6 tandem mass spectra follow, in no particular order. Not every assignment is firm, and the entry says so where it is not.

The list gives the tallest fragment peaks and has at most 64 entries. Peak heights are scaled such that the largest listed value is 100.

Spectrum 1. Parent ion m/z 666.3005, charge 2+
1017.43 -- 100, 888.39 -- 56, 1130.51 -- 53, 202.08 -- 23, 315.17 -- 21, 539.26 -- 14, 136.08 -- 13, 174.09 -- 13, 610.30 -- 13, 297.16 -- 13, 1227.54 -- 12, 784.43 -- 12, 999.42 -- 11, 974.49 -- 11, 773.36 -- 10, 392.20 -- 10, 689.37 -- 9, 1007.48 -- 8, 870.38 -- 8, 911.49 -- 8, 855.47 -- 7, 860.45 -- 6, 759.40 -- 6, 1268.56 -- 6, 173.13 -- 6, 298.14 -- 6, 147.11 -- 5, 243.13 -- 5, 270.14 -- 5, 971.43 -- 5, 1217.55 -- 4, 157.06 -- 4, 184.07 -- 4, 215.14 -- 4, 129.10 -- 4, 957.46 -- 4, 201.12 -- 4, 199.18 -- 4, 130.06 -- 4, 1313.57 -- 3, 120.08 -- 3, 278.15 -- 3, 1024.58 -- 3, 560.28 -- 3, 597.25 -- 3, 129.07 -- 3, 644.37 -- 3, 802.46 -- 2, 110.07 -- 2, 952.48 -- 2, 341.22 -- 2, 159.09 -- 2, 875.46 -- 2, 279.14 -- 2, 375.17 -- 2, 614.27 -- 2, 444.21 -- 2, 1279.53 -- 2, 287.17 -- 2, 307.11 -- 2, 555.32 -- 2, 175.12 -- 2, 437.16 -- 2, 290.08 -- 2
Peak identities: [(1017.43, "y(8)"), (888.39, "y(7)"), (1130.51, "y(9)"), (202.08, "b(2)"), (315.17, "b(3)"), (539.26, "y(4)"), (136.08, "imm(Y)"), (174.09, "a(2)"), (610.30, "y(5)"), (297.16, "b(3)-H2O"), (999.42, "y(8)-H2O"), (773.36, "y(6)"), (392.20, "y(3)"), (870.38, "y(7)-H2O"), (173.13, "SL-CO internal"), (298.14, "b(3)-NH3"), (147.11, "y(1)"), (243.13, "LE internal"), (1217.55, "y(10)"), (184.07, "b(2)-H2O"), (215.14, "LE-CO internal"), (129.10, "y(1)-H2O"), (201.12, "SL internal"), (120.08, "imm(F)"), (278.15, "y(2)"), (375.17, "y(3)-NH3"), (444.21, "b(4)"), (287.17, "a(3)")]
Rank 1: NSLES(fo)YAFNMK (confidence 90%)

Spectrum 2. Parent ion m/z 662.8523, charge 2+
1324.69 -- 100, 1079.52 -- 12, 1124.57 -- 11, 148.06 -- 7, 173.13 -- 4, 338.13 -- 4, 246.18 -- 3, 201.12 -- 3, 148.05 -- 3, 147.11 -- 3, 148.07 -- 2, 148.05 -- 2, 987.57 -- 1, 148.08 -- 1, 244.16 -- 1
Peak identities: [(1324.69, "prec"), (1079.52, "b(10)"), (1124.57, "y(10)"), (173.13, "a(2)"), (338.13, "b(3)"), (246.18, "y(2)"), (201.12, "b(2)"), (147.11, "y(1)"), (987.57, "y(9)")]
Rank 1: SLDLDSIIAEVK with a sodium ion in place of a proton (+21.982 Da); the site is not settled (confidence 40%)

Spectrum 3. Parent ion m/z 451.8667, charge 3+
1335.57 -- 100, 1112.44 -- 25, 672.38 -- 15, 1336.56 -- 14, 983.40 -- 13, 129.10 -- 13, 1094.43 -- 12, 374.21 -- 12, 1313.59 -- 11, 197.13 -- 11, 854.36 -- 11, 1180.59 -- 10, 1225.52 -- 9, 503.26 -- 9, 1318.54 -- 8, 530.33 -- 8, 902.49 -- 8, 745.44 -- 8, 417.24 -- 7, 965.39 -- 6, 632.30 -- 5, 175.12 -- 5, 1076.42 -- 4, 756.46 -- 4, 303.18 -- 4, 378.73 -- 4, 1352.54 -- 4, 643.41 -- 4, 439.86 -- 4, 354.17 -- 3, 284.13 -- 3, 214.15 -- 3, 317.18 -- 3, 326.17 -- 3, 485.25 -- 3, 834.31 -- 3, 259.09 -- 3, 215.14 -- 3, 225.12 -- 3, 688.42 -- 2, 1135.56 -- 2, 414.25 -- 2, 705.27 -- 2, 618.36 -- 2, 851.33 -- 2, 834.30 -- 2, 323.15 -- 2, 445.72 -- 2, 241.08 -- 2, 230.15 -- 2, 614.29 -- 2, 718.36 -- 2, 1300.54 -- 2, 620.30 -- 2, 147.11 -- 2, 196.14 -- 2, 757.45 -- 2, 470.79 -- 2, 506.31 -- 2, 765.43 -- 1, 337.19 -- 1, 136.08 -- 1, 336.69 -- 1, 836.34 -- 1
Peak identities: [(1112.44, "y(9)"), (983.40, "y(8)"), (1094.43, "y(9)-H2O"), (374.21, "y(3)"), (854.36, "y(7)"), (1225.52, "y(10)"), (503.26, "y(4)"), (965.39, "y(8)-H2O"), (632.30, "y(5)"), (175.12, "y(1)"), (303.18, "y(2)"), (354.17, "b(3)-NH3"), (214.15, "a(2)"), (485.25, "y(4)-H2O"), (834.31, "b(7)-NH3"), (225.12, "b(2)-NH3"), (705.27, "b(6)-NH3"), (614.29, "y(5)-H2O"), (836.34, "y(7)-H2O")]
Rank 1: QLEEAEEEAQR + a sodium ion in place of a proton (+21.982 Da) (site open) (confidence 90%)

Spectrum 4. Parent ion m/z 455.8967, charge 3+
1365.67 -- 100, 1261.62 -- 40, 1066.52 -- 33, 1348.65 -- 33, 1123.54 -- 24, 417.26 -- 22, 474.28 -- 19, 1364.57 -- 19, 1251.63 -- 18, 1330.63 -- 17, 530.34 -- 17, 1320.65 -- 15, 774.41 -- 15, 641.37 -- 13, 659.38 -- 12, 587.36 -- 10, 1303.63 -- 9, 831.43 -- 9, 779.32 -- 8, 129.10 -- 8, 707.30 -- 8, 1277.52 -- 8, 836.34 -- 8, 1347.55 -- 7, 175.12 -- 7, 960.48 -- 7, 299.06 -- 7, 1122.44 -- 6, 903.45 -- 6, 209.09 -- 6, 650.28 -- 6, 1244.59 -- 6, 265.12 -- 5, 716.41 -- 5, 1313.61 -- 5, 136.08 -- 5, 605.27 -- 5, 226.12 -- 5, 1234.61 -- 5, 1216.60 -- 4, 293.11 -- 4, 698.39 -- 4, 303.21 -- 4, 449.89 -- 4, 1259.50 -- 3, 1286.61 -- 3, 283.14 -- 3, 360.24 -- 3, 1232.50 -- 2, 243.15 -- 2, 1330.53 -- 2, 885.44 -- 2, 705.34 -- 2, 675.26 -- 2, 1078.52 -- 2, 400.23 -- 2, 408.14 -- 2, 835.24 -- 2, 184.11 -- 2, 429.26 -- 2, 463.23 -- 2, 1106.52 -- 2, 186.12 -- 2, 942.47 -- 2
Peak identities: [(1365.67, "prec"), (1066.52, "y(8)"), (417.26, "y(3)"), (530.34, "y(4)"), (774.41, "y(6)"), (641.37, "y(5)-H2O"), (659.38, "y(5)"), (707.30, "b(5)"), (836.34, "b(6)"), (175.12, "y(1)"), (903.45, "y(7)"), (136.08, "imm(Y)"), (303.21, "y(2)"), (449.89, "prec-H2O 3+"), (283.14, "b(2)-NH3"), (885.44, "y(7)-H2O"), (400.23, "y(3)-NH3"), (408.14, "YED internal"), (463.23, "b(3)")]
Rank 1: (cam)-NKYEDEINKR (confidence 40%); alternatively NKYE(cam)DEINKR (confidence 10%); alternatively NK(cam)YEDEINKR (confidence 10%); alternatively NKYEDE(cam)INKR (confidence 5%)

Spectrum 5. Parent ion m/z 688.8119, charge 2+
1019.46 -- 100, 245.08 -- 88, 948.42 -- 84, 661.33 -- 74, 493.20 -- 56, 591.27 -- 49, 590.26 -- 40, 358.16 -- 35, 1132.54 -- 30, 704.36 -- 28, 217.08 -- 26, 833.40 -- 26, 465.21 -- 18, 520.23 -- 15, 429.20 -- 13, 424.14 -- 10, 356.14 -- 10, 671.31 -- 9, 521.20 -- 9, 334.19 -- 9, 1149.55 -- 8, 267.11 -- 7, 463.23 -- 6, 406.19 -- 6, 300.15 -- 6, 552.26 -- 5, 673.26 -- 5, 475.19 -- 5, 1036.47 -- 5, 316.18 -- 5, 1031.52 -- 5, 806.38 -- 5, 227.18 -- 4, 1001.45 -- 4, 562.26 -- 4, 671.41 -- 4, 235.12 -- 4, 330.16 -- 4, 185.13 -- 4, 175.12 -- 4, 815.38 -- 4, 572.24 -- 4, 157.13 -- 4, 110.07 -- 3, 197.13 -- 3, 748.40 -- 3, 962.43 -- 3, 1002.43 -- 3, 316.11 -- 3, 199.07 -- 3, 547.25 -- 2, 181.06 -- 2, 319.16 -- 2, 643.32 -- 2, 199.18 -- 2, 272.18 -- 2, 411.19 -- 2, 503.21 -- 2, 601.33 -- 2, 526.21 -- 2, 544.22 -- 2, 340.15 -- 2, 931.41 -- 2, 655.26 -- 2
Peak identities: [(1019.46, "y(10)"), (245.08, "b(2)"), (948.42, "y(9)"), (591.27, "y(6)"), (358.16, "b(3)"), (1132.54, "y(11)"), (704.36, "y(7)"), (217.08, "a(2)"), (833.40, "y(8)"), (520.23, "y(5)"), (429.20, "b(4)"), (406.19, "y(4)"), (300.15, "LAD internal"), (673.26, "b(6)"), (1001.45, "y(10)-H2O"), (330.16, "a(3)"), (185.13, "LA internal"), (815.38, "y(8)-H2O"), (157.13, "LA-CO internal"), (1002.43, "y(10)-NH3"), (316.11, "ADE internal"), (319.16, "y(3)"), (411.19, "b(4)-H2O"), (503.21, "y(5)-NH3"), (526.21, "b(5)-H2O"), (544.22, "b(5)"), (340.15, "b(3)-H2O"), (931.41, "y(9)-NH3"), (655.26, "b(6)-H2O")]
Rank 1: DELADEIANSS(fo)GK (confidence 85%)

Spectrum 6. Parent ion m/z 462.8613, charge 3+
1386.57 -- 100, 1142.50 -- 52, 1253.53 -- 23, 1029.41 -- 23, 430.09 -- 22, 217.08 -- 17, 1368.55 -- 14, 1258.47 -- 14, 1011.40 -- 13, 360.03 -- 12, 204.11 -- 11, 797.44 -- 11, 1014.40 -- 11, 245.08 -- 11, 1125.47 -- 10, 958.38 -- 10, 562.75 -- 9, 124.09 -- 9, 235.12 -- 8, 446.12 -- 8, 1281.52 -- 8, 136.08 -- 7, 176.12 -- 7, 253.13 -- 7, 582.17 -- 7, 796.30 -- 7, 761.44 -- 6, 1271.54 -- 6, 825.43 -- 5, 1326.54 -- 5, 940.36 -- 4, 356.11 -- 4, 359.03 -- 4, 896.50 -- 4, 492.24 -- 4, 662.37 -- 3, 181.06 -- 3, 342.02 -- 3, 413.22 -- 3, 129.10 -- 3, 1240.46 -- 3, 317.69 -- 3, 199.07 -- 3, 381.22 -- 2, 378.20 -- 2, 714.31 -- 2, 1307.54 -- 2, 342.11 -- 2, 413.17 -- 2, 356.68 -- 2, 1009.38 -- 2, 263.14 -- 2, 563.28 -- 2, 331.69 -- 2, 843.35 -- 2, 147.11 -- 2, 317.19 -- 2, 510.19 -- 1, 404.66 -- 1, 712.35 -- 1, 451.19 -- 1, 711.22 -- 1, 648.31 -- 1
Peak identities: [(1386.57, "prec"), (1142.50, "y(11)"), (1253.53, "y(12)-H2O"), (1029.41, "y(10)"), (217.08, "a(2)"), (1011.40, "y(10)-H2O"), (245.08, "b(2)"), (1125.47, "y(11)-NH3"), (958.38, "y(9)"), (562.75, "y(11)-H2O 2+"), (1271.54, "y(12)"), (940.36, "y(9)-H2O"), (492.24, "y(5)"), (129.10, "y(1)-H2O"), (1240.46, "b(12)"), (378.20, "y(4)"), (413.17, "y(8)-H2O 2+"), (1009.38, "b(9)"), (563.28, "y(6)"), (843.35, "y(8)"), (147.11, "y(1)"), (711.22, "b(6)")]
Rank 1: DELADEIANSSGK plus a calcium ion in place of two protons (+37.947 Da), site not determined (confidence 90%)

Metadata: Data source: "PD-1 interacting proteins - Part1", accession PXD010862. Sample: Mus musculus. Short-term expanded CD4+ T cells were lysed in n-dodecyl-β-maltoside buffer. Affinity purification was on Strep-Tactin beads with D-biotin elution, then tryptic digestion. Analysis was on an Orbitrap Fusion Lumos using DDA HCD for the spectral library and SWATH-MS for quantification. Enzyme used for proteolysis: trypsin. Instrument = Orbitrap Fusion Lumos. Multiply charged fragments may be listed at their singly charged m/z, since the data were charge-deconvoluted.